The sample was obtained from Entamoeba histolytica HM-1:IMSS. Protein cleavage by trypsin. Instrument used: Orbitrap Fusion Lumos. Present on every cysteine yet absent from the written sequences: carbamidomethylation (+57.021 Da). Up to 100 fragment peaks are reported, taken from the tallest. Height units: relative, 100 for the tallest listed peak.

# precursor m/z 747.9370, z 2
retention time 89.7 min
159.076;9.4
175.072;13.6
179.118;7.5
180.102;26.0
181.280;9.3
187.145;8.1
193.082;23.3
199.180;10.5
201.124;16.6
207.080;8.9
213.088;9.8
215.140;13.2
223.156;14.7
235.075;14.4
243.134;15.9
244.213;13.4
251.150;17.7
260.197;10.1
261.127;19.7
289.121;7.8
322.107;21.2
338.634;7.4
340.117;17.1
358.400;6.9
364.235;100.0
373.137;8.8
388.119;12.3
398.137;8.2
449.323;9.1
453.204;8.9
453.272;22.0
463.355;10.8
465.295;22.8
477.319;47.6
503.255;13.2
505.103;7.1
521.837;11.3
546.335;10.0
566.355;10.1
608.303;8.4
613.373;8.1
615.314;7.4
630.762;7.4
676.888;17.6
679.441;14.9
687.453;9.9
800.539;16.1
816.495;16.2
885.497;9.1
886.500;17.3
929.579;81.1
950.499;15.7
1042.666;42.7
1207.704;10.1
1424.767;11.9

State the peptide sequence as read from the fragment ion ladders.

A precursor at m/z 747.9370 with charge 2+ means a neutral mass of 1493.859 Da.

From the C-terminus, the y series, with water plus one proton (19.018) as its origin:
y2 193.082: +174.064 = maybe S + S
y3 340.117: +147.035 = M(+15.99)
y4 453.204: +113.087 = L/I
What remains between the final y ion and the whole peptide (MH+)? 1041.66 = a gap, not read here

b ions, from the N-terminus, starting at a proton (1.007):
b? 364.235: +363.228 = a gap, not read here
b? 477.319: +113.084 = L/I
b? 687.453: +210.134 = a gap that may be L/I + P (this step gives no order)
b? 800.539: +113.086 = L/I
b? 929.579: +129.040 = E
b? 1042.666: +113.087 = L/I

The steps fix [gap 363.228]L[gap 210.134]LELLM(ox)[gap 174.064], where a mass stands for residues that they leave open. L stands for leucine or isoleucine, which have the same mass.

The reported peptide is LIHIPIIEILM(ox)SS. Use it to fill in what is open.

363.228 Da is LIH, whose residues add up to 363.227.
210.134 Da is PI, whose residues add up to 210.137.
174.064 Da is SS, whose residues add up to 174.064.
Total: 1493.853 Da calculated, 1493.859 Da from the precursor.

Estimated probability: 0.99
Peaks accounted for:
ion	m/z
y2-H2O	175.07
y2	193.08
a2	199.18
internal M(ox)S-CO	207.08
internal IE-CO	215.14
internal IH-CO	223.16
internal M(ox)S	235.08
internal IE	243.13
internal IH	251.15
internal LM(ox)	261.13
y3-H2O	322.11
y3	340.12
b3	364.24
a4	449.32
y4	453.20
internal PIIE	453.27
b8^2	465.30
b4	477.32
internal EILM(ox)	503.26
b9^2	521.84
internal PIIEI	566.36
internal PIIEIL	679.44
b6	687.45
b7	800.54
b8	929.58
b9	1042.67